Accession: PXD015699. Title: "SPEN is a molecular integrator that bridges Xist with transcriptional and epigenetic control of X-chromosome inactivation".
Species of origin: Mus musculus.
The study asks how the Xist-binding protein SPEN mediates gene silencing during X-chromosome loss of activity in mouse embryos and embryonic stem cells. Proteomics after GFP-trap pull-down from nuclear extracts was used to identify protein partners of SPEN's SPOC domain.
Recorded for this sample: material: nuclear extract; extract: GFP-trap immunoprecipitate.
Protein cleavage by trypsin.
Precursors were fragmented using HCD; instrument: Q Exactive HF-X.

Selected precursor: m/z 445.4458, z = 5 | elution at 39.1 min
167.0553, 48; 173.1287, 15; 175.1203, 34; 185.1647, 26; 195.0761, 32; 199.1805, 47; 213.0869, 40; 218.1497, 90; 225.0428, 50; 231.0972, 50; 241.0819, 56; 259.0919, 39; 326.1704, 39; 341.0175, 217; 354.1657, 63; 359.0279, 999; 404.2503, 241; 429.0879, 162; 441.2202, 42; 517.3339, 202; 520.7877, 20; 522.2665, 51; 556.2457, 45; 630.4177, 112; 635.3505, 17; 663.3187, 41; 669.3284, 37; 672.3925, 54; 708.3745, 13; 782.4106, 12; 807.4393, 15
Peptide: HLEAALVKRPNPDILDHER
Confidence in the match: 0.90
Elemental formula: C97H159N31O29
Intensity explained: 8%
Backbone bonds with an ion: 7 of 18
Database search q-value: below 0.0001
Species: Mus musculus
Precursor neutral mass: 2222.193 Da
Residues the ladder does not order: H1-A5, V7-D13, H17-E18
Matched peaks: 175.12 y1 | 441.22 y3 | 556.25 y4 | 669.33 y5 | 782.41 y6 | 522.27 b5 | 635.35 b6